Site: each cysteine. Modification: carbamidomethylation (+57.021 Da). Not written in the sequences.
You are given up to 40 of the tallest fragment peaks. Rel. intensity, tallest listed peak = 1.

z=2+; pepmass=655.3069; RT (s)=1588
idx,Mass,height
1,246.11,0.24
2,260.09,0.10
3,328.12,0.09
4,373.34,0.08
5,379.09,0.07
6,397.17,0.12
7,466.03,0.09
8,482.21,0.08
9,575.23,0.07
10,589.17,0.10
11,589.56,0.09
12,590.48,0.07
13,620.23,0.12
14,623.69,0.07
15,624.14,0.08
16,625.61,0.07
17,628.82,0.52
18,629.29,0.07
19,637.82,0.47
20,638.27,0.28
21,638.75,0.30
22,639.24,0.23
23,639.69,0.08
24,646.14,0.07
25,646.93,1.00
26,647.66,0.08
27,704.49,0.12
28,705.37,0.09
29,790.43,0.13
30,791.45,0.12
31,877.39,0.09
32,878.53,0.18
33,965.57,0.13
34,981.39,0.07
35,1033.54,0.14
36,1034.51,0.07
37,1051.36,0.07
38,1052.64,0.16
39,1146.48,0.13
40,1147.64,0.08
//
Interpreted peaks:
260.09 → y2
373.34 → y3
790.43 → y7
877.39 → y8
1051.36 → y10
328.12 → b3-H2O
1146.48 → b11-NH3
589.17 → y5 or b6-H2O
646.14 → prec-H2O²⁺
1147.64 → b11-NH3 iso1
Candidates, best first:
1. EESSSSNSEIIK [almost certain, 99%]
Formula: C52H88N14O25
Error: -4.0 ppm
Cleavages seen: 5 of 11
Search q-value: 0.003
Protein: Flagellar associated protein (AB1Y20_016575, A0AB34IB28)
Residues: 222-233

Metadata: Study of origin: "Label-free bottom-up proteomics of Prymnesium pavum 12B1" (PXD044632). Sample from Prymnesium parvum. Experimental condition: strain: 12B1; material: lyophilized cell pellet; extract: tryptic peptides (urea/SDS lysate). Digested with trypsin. Measured on Orbitrap Fusion (CID). The fragment scans are low resolution (about ±0.5 m/z).